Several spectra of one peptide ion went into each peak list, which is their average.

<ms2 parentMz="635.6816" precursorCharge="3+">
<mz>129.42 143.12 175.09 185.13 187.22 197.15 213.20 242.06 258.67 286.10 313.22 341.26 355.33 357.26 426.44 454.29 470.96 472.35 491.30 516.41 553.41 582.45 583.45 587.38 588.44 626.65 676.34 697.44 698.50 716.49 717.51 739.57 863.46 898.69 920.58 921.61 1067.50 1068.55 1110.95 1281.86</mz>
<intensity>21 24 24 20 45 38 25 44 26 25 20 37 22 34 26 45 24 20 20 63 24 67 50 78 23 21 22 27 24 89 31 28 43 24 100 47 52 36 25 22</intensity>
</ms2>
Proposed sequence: AAVVLVADVFGFEAPIMR
Conf.: 99%
Modifications: none; Elemental formula: C89H141N21O23S; Share of listed intensity explained: 60%; Order taken from the database: P15-M17
Assigned peaks: 143.12 b2, 175.09 y1, 242.06 b3, 258.67 y4(2+), 341.26 b4, 426.44 a5, 454.29 b5, 516.41 y4, 553.41 b6, 587.38 y5, 588.44 y5 iso1, 716.49 y6, 717.51 y6 iso1, 739.57 b8, 863.46 y7, 920.58 y8, 921.61 y8 iso1, 1067.50 y9, 1068.55 y9 iso1, 1281.86 y11

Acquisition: Source species: Zea mays. Acquired with HCD fragmentation. Fragment tolerance: 0.5 m/z.